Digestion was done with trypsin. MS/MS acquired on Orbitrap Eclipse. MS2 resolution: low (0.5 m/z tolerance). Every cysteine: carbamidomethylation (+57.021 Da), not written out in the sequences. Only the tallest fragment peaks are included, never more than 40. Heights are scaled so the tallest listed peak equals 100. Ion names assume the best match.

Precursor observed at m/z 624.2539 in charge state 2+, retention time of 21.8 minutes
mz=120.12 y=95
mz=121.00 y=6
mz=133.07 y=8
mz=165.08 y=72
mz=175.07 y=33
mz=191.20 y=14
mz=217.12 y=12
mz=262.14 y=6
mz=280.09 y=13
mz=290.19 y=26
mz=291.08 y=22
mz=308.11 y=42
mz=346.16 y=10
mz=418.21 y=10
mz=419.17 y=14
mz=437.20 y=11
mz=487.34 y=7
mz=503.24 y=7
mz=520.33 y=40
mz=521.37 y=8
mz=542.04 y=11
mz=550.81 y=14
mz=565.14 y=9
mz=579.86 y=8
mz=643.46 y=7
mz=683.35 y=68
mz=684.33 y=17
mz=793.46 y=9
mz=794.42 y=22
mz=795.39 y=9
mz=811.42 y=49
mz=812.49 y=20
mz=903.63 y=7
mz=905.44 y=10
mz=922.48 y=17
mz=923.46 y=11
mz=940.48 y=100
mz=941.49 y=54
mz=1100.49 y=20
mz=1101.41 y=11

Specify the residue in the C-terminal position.
Arginine, R.

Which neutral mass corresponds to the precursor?
1246.493 Da = 2 × (m/z − 1.00728).

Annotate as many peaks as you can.
- 175.07: y_1
- 520.33: y_4
- 683.35: y_5
- 811.42: y_6
- 940.48: y_7
- 1100.49: y_8
- 550.81: y_8 2+
- 308.11: b_2
- 437.20: b_3
- 565.14: b_4
- 503.24: y_4-NH3
- 793.46: y_6-H2O
- 794.42: y_6-NH3
- 922.48: y_7-H2O
- 280.09: a_2
- 290.19: y_2 or b_2-H2O
- 419.17: b_3-H2O or y_3
- 521.37: y_4 M+1
- 684.33: y_5 M+1
- 795.39: y_6-NH3 M+1
- 812.49: y_6 M+1
- 941.49: y_7 M+1
- 1101.41: y_8 M+1

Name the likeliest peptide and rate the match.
{"FCEQYTEDR": "99%"}

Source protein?
Uncharacterized protein (TGME49_225020, S8G5Q1), residues 603 to 611.

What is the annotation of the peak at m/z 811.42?
Assignment for m/z 811.42: y_6, i.e. the last 6 residues (QYTEDR), charge 1+.